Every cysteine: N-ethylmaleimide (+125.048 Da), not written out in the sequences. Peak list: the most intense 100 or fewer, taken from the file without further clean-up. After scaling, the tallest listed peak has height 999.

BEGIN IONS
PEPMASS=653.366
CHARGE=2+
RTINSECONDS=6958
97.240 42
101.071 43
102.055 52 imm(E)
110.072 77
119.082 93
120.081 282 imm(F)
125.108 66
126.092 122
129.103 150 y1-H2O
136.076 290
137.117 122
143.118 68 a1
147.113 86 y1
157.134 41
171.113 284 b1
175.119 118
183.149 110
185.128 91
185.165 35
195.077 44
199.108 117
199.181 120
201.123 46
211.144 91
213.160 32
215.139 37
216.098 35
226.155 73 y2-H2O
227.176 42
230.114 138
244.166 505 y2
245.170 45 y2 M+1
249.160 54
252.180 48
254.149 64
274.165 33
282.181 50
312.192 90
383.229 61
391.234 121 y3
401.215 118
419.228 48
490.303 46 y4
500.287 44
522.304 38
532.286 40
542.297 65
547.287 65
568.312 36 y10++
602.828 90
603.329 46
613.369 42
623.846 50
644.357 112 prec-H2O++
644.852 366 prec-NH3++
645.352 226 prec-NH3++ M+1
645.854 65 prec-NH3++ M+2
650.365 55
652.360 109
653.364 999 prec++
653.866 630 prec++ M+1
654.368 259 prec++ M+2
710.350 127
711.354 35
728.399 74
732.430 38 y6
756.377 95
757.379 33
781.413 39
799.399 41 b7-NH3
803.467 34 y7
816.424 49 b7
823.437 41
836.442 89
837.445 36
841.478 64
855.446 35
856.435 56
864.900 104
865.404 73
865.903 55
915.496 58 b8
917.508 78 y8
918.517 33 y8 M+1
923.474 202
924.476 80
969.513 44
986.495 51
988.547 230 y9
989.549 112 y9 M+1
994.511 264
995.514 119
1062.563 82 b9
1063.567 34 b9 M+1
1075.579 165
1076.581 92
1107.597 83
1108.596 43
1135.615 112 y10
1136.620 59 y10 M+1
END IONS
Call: [Acetyl]-KFANALEVFPK (confidence 0.90)
PTMs: acetylation on the N-terminus
Elemental formula: C63H96N14O16
Calculated mass: 1304.7129 Da
Bonds covered: 9 of 10
Taxon: Drosophila melanogaster

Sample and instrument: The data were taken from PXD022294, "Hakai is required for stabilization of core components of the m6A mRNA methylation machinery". In terms of species, the sample is from Drosophila melanogaster. Sample conditions: strain: S2R+; material: cells; silac mix: Hakai knockdown (heavy) vs lacZ control knockdown (light), forward. Digestion enzyme: trypsin. Instrument used: Q Exactive Plus. Fragmentation used: HCD.